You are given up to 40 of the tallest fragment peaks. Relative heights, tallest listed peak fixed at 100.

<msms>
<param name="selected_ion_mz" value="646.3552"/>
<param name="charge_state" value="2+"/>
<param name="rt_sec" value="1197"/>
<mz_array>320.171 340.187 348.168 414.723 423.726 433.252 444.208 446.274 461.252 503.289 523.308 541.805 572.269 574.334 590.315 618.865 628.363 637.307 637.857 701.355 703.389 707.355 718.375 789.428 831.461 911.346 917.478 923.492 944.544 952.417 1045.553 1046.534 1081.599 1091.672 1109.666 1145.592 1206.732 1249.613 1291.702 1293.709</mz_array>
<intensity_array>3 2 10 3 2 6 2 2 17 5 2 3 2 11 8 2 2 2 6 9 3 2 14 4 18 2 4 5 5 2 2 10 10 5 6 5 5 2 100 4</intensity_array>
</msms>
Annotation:
590.315	y5
718.375	y6 +Q
831.461	y7 +L
461.252	b4
574.334	b5 +L
1145.592	b10
701.355	y6-NH3
1291.702	precursor
444.208	int(QTVD)
Candidate: KFQGLQQTVDK 90%
Chemical formula: C57H94N16O18
Monoisotopic mass: 1290.6932 Da
Mass error: +2.0 ppm
Cleavages seen: 4 of 10
From protein: Cubilin (CUBN, O60494)
Neutral mass: 1290.696 Da
Stretches of unproven order: K1-G4, Q7-D10

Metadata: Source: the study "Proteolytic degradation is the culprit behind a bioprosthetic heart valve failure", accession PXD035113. The sample comes from Homo sapiens. The digest was prepared with trypsin. Instrument used: maXis.